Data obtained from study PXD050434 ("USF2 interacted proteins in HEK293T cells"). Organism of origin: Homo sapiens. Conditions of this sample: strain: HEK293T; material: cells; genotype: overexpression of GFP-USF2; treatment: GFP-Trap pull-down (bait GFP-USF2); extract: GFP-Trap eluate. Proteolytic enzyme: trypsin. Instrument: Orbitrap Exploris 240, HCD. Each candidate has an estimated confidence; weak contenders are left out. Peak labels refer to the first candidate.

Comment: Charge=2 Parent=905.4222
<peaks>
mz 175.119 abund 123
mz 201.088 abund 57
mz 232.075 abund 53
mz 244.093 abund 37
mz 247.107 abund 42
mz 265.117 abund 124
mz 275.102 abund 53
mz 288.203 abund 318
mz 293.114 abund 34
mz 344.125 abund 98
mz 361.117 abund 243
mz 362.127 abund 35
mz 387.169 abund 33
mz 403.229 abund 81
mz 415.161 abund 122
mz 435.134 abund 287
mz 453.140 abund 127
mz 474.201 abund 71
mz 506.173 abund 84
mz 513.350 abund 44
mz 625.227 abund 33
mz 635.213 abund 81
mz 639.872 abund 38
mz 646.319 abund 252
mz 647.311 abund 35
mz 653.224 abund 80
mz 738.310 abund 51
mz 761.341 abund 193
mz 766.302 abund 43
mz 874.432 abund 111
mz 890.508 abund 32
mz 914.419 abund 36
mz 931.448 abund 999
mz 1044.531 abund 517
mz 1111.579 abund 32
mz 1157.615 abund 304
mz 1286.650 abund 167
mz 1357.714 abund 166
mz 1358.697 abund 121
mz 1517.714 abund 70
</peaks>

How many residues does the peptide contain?
Length: 15 residues.

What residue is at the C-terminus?
Arginine [R].

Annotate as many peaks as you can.
931.45 y8
1044.53 y9
288.20 y2
1157.62 y10
435.13 b3-H2O
646.32 y5
361.12 C(cam)AE internal
761.34 y6
1286.65 y11
1357.71 y12
453.14 b3
265.12 a2
175.12 y1
874.43 y7
506.17 b4-H2O
635.21 b5-H2O
403.23 y3
653.22 b5
474.20 C(cam)AEL internal
1517.71 y13
201.09 AE internal
232.08 C(cam)A internal
275.10 b2-H2O
738.31 a6
766.30 b6
244.09 DQ internal
914.42 y8-NH3
293.11 b2
625.23 a5

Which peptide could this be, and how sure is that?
{"EYC(cam)AELLGLDQDDLR": 0.99}

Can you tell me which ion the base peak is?
m/z 931.448 corresponds to y8, i.e. the last 8 residues (GLDQDDLR), charge 1+.

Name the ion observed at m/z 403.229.
What appears at m/z 403.229 is y3, namely the last 3 residues (DLR), charge 1+.

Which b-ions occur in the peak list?
b2, b3, b5 and b6.